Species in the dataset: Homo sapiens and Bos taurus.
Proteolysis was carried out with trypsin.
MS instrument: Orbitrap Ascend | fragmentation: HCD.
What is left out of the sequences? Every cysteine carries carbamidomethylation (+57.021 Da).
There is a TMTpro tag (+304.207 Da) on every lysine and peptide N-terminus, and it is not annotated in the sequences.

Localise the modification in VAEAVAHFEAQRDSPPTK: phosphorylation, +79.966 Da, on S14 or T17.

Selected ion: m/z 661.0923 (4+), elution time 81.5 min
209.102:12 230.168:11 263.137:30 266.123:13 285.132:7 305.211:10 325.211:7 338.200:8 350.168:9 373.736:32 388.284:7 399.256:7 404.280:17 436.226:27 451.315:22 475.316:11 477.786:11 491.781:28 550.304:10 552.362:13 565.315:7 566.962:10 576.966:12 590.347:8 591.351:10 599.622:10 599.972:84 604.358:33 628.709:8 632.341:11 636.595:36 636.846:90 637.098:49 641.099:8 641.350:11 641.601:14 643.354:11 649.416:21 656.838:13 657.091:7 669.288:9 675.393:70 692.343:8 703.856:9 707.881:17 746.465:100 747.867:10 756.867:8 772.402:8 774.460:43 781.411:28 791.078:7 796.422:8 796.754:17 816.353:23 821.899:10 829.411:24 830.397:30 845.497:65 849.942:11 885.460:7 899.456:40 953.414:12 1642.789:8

The modified residue is S14: VAEAVAHFEAQRDS[Phospho]PPTK. Judged by y4(2+) at 373.736, y3 at 649.416 and y4 at 746.465, the fit is to S14 and not to T17.

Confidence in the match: 0.99
Identified fragments: 451.315 (y1); 552.362 (y2); 649.416 (y3); 325.211 (y3(2+)); 746.465 (y4); 373.736 (y4(2+)); 692.343 (y9(2+)); 756.867 (y10(2+)); 830.397 (y11(2+)); 599.622 (y12(3+)); 404.280 (b1); 475.316 (b2); 604.358 (b3); 675.393 (b4); 774.460 (b5); 845.497 (b6); 491.781 (b7(2+)); 565.315 (b8(2+)); 576.966 (b13(3+)); 643.354 (y9-H3PO4(2+)); 707.881 (y10-H3PO4(2+)); 747.867 (y10-H2O(2+)); 781.411 (y11-H3PO4(2+)); 849.942 (y12-H3PO4(2+)); 885.460 (y13-H3PO4(2+)); 899.456 (b14-H3PO4(2+)); 636.595 (p-H3PO4(4+)); 209.102 (int AH); 285.132 (int HF); 305.211 (cleaved tag); 636.846 (p-H3PO4(4+) isotope); 637.098 (p-H3PO4(4+) 2nd isotope)